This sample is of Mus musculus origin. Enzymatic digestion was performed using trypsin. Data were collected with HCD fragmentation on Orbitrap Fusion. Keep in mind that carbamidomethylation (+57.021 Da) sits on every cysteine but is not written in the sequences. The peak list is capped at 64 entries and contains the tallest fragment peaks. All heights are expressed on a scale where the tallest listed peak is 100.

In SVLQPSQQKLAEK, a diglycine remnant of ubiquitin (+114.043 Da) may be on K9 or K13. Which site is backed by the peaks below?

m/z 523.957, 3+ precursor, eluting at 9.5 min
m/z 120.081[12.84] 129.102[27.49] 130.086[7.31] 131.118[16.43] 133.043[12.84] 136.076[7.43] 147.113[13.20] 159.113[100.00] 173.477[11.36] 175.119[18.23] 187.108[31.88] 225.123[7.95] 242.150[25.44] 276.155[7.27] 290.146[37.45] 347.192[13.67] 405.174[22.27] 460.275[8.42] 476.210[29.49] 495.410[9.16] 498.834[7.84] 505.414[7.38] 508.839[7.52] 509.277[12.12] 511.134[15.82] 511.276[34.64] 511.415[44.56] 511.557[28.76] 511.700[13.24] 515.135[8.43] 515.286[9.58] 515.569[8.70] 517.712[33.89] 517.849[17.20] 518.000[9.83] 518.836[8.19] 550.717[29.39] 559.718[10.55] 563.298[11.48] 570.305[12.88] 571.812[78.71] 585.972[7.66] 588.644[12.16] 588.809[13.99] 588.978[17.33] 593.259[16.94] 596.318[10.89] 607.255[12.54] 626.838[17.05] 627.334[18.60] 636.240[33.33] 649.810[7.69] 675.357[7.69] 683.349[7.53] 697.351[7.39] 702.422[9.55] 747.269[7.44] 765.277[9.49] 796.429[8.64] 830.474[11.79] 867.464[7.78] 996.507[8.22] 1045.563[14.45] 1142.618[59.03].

On the basis of y1+ at 147.113, y3+ at 347.192 and y4+ at 460.275, the site that fits is K9, not K13. SVLQPSQQK(gg)LAEK, with K9 as the site.

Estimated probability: 99%
Annotated peaks: 159.113 (a2+) | 571.812 (y9++) | 1142.618 (y9+) | 187.108 (b2+) | 129.102 (y1-H2O+) | 627.334 (y10-NH3++) | 626.838 (y10-H2O++) | 1045.563 (y8+) | 347.192 (y3+) | 147.113 (y1+) | 830.474 (y6+) | 563.298 (y9-NH3++) | 702.422 (y5+) | 796.429 (int PSQQK(gg)L) | 460.275 (y4+) | 683.349 (int PSQQK(gg)) | 130.086 (y1-NH3+) | 276.155 (y2+)